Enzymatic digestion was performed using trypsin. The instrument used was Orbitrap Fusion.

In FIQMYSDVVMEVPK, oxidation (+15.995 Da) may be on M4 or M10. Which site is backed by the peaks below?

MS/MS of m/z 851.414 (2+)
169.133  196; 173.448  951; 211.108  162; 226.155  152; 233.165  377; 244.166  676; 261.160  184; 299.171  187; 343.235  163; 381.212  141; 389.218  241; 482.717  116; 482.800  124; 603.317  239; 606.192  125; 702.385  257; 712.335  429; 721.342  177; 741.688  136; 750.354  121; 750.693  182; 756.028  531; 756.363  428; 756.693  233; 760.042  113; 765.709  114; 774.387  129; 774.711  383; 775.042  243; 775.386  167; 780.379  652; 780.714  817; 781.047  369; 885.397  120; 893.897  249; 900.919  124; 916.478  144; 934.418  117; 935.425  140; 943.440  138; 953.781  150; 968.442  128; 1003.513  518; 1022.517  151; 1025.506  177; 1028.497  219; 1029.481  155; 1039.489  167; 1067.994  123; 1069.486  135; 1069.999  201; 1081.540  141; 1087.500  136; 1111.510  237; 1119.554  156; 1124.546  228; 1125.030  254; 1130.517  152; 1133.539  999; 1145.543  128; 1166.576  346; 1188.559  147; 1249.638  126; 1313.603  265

The modification sits at M4, so the peptide is FIQM(+15.99)YSDVVMEVPK. Ion(s) y6 at 702.385, y9 at 1003.513 and y10 at 1166.576: match for M4, no match for M10.

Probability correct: 0.99
Fragment assignments: 226.155 y2-H2O; 233.165 a2; 244.166 y2; 261.160 b2; 343.235 y3; 389.218 b3; 603.317 y5; 702.385 y6; 712.335 y12-H2O 2+; 721.342 y12 2+; 916.478 y8; 1003.513 y9; 1166.576 y10; 1313.603 y11